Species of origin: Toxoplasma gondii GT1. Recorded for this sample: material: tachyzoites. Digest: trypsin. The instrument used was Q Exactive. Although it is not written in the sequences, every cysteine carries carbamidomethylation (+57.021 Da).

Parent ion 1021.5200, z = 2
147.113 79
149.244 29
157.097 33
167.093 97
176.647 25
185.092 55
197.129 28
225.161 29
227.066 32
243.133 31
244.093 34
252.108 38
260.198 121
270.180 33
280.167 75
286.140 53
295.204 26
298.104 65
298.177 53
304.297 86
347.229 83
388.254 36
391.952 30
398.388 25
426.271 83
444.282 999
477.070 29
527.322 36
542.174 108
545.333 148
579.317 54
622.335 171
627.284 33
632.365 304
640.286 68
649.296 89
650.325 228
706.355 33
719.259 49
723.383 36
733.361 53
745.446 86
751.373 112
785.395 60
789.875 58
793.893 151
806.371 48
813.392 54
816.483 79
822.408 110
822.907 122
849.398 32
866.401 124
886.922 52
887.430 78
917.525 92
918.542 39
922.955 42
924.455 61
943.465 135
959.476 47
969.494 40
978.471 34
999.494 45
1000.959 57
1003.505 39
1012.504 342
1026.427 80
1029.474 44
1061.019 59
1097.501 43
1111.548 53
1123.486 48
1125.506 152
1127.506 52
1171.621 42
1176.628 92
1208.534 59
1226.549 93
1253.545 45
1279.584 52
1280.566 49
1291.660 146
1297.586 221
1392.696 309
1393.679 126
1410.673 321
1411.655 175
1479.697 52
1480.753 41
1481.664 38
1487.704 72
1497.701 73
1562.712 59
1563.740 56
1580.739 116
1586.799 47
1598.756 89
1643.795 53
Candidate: YMTDGM[Oxidation]LLREALVDASLK (confidence 65%) or YM[Oxidation]TDGMLLREALVDASLK (confidence 25%)
Positional isomers that this scan does not fully resolve.
Source protein: RNA helicase (TGGT1_312280, A0A125YKC5)
Peak identities for the leading candidate:
- y1, 147.113
- y2, 260.198
- int. VDA, 286.140
- y3, 347.229
- y6, 632.365
- b11-H2O^2, 640.286
- b11^2, 649.296
- y7, 745.446
- y8, 816.483
- precursor-H2O^2, 1012.504
- b9, 1097.501
- b10-H2O, 1208.534
- b10, 1226.549
- b11-H2O, 1279.584
- b11-NH3, 1280.566
- b11, 1297.586
- b12, 1410.673